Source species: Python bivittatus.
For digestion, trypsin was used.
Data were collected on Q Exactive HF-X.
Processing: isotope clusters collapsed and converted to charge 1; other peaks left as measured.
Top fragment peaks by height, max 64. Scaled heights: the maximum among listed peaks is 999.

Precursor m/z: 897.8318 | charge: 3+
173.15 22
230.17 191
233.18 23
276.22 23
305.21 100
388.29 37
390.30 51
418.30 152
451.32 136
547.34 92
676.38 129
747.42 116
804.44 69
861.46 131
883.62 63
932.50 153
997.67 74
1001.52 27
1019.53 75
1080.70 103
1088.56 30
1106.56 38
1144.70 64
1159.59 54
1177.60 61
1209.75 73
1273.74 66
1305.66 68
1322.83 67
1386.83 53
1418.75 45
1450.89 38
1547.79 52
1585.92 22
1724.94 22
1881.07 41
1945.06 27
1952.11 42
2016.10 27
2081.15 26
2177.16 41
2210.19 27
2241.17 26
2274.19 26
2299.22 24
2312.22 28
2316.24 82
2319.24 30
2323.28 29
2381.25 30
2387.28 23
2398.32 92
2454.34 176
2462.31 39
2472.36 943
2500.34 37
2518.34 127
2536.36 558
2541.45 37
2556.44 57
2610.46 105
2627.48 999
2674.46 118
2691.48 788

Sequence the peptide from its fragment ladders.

The 3+ precursor at m/z 897.8318 corresponds to a neutral mass of 2690.474 Da.

y ions in order from the C-terminus, measured from water plus a proton (19.018):
y1 451.32: +432.30 = K(+304.21)
y2 883.62: +432.30 = K(+304.21)
y3 997.67: +114.05 = N
y4 1144.70: +147.03 = M(+15.99)
y5 1273.74: +129.04 = E
y6 1386.83: +113.09 = L/I
y8 1585.92: +199.09 = a gap that fits A + Q (order open)
y? 1945.06: +359.14 = a gap, not read here
y? 2016.10: +71.04 = A
y? 2274.19: +258.09 = a gap consistent with E + E
Gap from the last y ion to MH+: 417.29 = L/I with the terminal +304.21

b ions in order from the N-terminus, measured from a proton (1.007):
b1 418.30: +417.29 = L/I with the terminal +304.21
b2 547.34: +129.04 = E
b3 676.38: +129.04 = E
b4 747.42: +71.04 = A
b5 804.44: +57.02 = G
b6 861.46: +57.02 = G
b7 932.50: +71.04 = A
b8 1019.53: +87.03 = S
b9 1106.56: +87.03 = S
b10 1177.60: +71.04 = A
b11 1305.66: +128.06 = Q
b12 1418.75: +113.09 = L/I
b13 1547.79: +129.04 = E
b? 2241.17: +693.38 = a gap, not read here
Interval from the last b ion to the full peptide (MH+ less H2O): 432.30 = K(+304.21)

Peptide match (tmtpro)-LEEAGGASSAQLEM(ox)NK(tmtpro)K(tmtpro); calc. mass 2690.473 Da. Caveat: nothing in these steps tells L from I.

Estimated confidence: 99%
Fragment assignments: 451.32 y1; 883.62 y2; 997.67 y3; 1144.70 y4; 1273.74 y5; 1386.83 y6; 1585.92 y8; 1945.06 y13; 2016.10 y14; 2274.19 y16; 418.30 b1; 547.34 b2; 676.38 b3; 747.42 b4; 804.44 b5; 861.46 b6; 932.50 b7; 1019.53 b8; 1106.56 b9; 1177.60 b10; 1305.66 b11; 1418.75 b12; 1547.79 b13; 2241.17 b16; 1080.70 y4-CH4SO; 1209.75 y5-CH4SO; 1322.83 y6-CH4SO; 1450.89 y7-CH4SO; 1881.07 y13-CH4SO; 1952.11 y14-CH4SO; 2081.15 y15-CH4SO; 2210.19 y16-CH4SO; 1001.52 b8-H2O; 1088.56 b9-H2O; 1159.59 b10-H2O; 2177.16 b16-CH4SO; 390.30 a1; 2691.48 precursor; 305.21 cleaved tag